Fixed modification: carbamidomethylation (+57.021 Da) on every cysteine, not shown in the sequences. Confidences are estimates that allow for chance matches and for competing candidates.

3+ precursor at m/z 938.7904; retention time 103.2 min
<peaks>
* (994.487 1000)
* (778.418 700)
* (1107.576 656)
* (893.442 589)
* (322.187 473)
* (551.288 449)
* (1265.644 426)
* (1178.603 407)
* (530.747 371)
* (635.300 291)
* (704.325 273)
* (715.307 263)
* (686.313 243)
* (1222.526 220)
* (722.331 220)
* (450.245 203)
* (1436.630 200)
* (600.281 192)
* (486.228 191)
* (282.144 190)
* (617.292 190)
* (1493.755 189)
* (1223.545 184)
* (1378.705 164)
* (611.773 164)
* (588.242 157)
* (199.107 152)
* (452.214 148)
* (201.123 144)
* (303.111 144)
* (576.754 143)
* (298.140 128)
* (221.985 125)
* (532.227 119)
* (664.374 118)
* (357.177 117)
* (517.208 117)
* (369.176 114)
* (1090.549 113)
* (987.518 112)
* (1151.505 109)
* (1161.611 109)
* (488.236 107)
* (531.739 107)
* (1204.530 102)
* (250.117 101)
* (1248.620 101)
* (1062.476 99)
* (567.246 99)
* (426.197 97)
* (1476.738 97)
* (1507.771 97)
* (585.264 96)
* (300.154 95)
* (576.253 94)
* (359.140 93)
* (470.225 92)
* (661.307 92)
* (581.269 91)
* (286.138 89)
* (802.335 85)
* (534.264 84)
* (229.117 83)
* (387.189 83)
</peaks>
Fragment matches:
199.11 b2
201.12 int(LS)
229.12 int(DL)
282.14 b3-H2O
286.14 int(SPT)
300.15 b3
303.11 int(CAA)
322.19 y2
357.18 int(AAVD)
369.18 b4-H2O
387.19 b4
450.25 y3
470.23 b5-H2O
488.24 b5
534.26 y4-NH3
551.29 y4
600.28 int(PTCAAV)
617.29 b6-H2O
635.30 b6
664.37 y5
704.33 b7-H2O
722.33 b7
778.42 y6
893.44 y7
994.49 y8
1107.58 y9
1151.51 b11
1178.60 y10
1204.53 b12-H2O
1222.53 b12
1248.62 y11-NH3
1265.64 y11
1436.63 b14
1476.74 y13-NH3
1493.76 y13
Sequence: PTTSTFSPTCAAVDLSALTDNLTQFR
Confidence: high, 99%
Other contenders: none found
Formula: C121H192N32O43S | Intensity explained: 69% | Cleavages seen: 20 of 25 | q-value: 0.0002 | Source protein: Alanine racemase (alr, A0A0K2GBC5) | Position in protein: 2-27 | Organism: Nitrospira moscoviensis | Neutral mass: 2813.349 Da

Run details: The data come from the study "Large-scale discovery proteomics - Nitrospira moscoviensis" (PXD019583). Source species: Nitrospira moscoviensis. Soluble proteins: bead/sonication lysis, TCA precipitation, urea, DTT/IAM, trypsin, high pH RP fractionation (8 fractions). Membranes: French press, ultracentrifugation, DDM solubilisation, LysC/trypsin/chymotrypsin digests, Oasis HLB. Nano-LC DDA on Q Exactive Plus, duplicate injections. Recorded for this sample: run type: fraction series; strain: M-1; genome: NZ_CP011801.1; material: cells; medium: NOB mineral salts medium with nitrite; setting: membrane bioreactor, steady state; extract: soluble protein fraction, high pH reversed-phase fractionated; fraction: high pH fraction 7. Peptides were generated by digestion with trypsin.